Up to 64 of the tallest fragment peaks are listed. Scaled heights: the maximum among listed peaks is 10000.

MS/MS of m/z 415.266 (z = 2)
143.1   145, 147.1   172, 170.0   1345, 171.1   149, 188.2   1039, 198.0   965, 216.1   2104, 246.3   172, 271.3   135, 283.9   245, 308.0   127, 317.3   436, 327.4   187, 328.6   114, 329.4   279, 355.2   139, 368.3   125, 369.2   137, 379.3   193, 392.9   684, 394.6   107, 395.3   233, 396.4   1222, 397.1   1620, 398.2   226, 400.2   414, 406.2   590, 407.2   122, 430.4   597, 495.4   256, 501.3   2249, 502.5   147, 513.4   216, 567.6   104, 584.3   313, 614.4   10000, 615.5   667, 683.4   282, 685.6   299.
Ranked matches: {"[Carbamidomethyl]-SALALAVK": 0.80}
Observed mass: 828.517 Da
Fragment assignments:
| m/z | ion |
|---|---|
| 188.2 | a2+ |
| 198.0 | b2-H2O+ |
| 216.1 | b2+ |
| 317.3 | y3+ |
| 329.4 | b3+ |
| 400.2 | b4+ |
| 406.2 | prec-H2O++ |
| 430.4 | y4+ |
| 495.4 | b5-H2O+ |
| 501.3 | y5+ |
| 502.5 | y5+ 13C |
| 513.4 | b5+ |
| 584.3 | b6+ |
| 614.4 | y6+ |
| 615.5 | y6+ 13C |
| 683.4 | b7+ |
| 685.6 | y7+ |

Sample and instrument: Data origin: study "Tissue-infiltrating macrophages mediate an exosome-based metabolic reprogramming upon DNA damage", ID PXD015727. Organism: Mus musculus. The sample: run type: fraction series; material: bone marrow-derived macrophage conditioned medium; medium: serum-free medium; time: 24 hours culture; extract: SDS-PAGE gel slices, in-gel trypsin digest. Enzyme: trypsin. What were the spectra measured on? LTQ Orbitrap. Low-resolution MS/MS; allow 0.5 m/z on fragment masses.